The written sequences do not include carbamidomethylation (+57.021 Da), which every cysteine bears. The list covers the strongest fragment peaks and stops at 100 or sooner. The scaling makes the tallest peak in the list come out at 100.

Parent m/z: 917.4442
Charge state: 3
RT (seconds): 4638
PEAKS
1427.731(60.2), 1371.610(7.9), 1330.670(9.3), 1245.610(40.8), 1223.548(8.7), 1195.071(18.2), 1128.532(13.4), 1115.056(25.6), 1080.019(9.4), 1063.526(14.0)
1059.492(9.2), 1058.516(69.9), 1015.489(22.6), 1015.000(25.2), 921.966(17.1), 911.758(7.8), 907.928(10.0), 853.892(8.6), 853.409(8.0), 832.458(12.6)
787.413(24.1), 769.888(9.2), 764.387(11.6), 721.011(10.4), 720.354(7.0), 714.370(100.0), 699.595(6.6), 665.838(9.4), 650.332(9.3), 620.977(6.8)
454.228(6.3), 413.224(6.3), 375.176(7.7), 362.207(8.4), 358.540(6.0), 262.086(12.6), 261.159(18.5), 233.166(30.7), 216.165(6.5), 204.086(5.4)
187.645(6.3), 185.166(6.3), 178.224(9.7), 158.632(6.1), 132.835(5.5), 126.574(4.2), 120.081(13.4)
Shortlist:
1. FITCISGEWTQPPQCIATDELRK: high
Mods: only the fixed ones; Calculated mass: 2749.3204 Da; Matched intensity: 65%; Backbone bonds with an ion: 9 of 22; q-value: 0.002; Measured neutral mass: 2749.311 Da; Stretches of unproven order: F1-I2, G7-E8, W9-Q11, P13-I16, A17-K23
Ion assignments:
y7	832.458
y11	1330.670
y11 2+	665.838
y12	1427.731
y12 2+	714.370
y15 2+	921.966
y17 2+	1015.000
y18 2+	1058.516
y19 2+	1115.056
y20 2+	1195.071
y21 2+	1245.610
b2	261.159
b3	362.207
y13-NH3 2+	769.888
a2	233.166
precursor-NH3 3+	911.758
int. TC	262.086
F immonium	120.081

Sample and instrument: Protein digestion was performed with trypsin. Instrument: Orbitrap Fusion Lumos, HCD.